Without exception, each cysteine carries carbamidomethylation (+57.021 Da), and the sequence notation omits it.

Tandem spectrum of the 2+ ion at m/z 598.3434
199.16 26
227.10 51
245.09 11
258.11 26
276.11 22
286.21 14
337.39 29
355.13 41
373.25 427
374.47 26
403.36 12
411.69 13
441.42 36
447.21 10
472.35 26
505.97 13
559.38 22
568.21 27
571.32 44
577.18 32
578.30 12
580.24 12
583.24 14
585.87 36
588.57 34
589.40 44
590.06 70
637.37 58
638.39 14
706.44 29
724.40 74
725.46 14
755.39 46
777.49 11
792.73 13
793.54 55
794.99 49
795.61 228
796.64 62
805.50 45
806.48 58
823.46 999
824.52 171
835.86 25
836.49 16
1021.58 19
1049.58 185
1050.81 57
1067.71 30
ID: ANVRPVSVPEK
Match confidence: 0.99
PTMs: none | Formula: C52H90N16O16 | Precursor mass error: +0.1 ppm | Intensity explained: 75% | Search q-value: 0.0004 | Precursor neutral mass: 1194.672 Da
Peaks accounted for:
276.11: y2
373.25: y3
472.35: y4
559.38: y5
755.39: y7
637.37: b6
724.40: b7
823.46: b8
1049.58: b10
258.11: y2-H2O
355.13: y3-H2O
706.44: b7-H2O
805.50: b8-H2O
806.48: b8-NH3
795.61: a8
589.40: precursor-H2O++
638.39: b6 13C
725.46: b7 13C
824.52: b8 13C

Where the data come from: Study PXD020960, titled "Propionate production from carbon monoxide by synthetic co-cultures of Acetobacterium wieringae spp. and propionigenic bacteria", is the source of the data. The study's record names Acetobacterium wieringae and Anaerotignum neopropionicum DSM 3847. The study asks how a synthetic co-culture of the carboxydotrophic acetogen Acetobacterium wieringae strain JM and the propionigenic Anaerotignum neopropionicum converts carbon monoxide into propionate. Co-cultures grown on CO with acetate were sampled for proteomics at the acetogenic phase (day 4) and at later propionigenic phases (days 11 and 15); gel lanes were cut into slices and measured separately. Experimental condition: strain: Acetobacterium wieringae strain JM + Anaerotignum neopropionicum DSM 3847; material: cell pellet; treatment: carbon monoxide with 20 mM acetate; medium: basal medium with 1 mM formate, 0.1 g/L yeast extract, 20 mM acetate, CO/N2/CO2 (50:30:20) headspace; time: day 4; extract: SDS lysate, in-gel trypsin digest; fraction: gel slice 2. Enzyme used for proteolysis: trypsin. Mass spectrometer LTQ Orbitrap, fragmentation CID. Low-resolution MS/MS; allow 0.5 m/z on fragment masses.